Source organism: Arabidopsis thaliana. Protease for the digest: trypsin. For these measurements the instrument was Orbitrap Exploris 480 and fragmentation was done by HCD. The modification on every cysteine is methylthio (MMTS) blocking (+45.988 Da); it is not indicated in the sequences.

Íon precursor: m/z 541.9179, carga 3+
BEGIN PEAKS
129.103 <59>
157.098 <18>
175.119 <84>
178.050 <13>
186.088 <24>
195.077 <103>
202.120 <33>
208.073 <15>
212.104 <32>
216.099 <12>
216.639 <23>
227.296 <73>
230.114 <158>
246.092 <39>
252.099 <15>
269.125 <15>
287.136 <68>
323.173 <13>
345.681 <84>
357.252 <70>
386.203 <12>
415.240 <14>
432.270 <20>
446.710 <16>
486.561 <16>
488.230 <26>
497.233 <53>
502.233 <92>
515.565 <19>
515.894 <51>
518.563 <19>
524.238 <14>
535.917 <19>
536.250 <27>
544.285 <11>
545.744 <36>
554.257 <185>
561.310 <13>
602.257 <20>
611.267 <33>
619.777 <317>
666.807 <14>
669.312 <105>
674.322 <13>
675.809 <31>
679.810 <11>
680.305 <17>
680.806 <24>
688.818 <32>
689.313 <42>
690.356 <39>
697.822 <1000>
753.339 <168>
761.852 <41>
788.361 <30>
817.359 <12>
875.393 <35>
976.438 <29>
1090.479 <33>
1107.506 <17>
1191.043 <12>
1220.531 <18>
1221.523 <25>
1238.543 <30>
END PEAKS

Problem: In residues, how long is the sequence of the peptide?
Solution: Number of residues: 14.

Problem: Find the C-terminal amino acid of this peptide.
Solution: Residue: arginine (R).

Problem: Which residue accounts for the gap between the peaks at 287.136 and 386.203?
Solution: Peak-to-peak difference 99.067; matches valine (V), residue mass 99.068.

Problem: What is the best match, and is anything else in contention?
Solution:
1. TQGVMNTSDEETRR [0.99]

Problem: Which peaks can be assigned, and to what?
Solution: y12^2 at 697.822, y10^2 at 619.777, y9^2 at 554.257, y13-NH3^2 at 753.339, b2 at 230.114, y11^2 at 669.312, y5^2 at 345.681, y1 at 175.119, b3 at 287.136, int. GV-CO at 129.103, y8^2 at 497.233, y12-NH3^2 at 689.313, y13^2 at 761.852, y5 at 690.356, int. MN at 246.092, y9-NH3^2 at 545.744, y7-NH3 at 875.393, y9-NH3 at 1090.479, y10-NH3^2 at 611.267, a2 at 202.120, b2-H2O at 212.104, y12-H2O^2 at 688.818, y6-NH3 at 788.361, y10 at 1238.543, y8-NH3 at 976.438, p-NH3^3 at 536.250, y8-H2O^2 at 488.230, y10-NH3 at 1221.523, int. QG at 186.088, y3^2 at 216.639, y3 at 432.270, p-H2O^3 at 535.917, y10-H2O at 1220.531, int. GV at 157.098, y9 at 1107.506, y7^2 at 446.710, b3-H2O at 269.125, y3-NH3 at 415.240, y4 at 561.310, b4 at 386.203, int. NT at 216.099, y4-NH3 at 544.285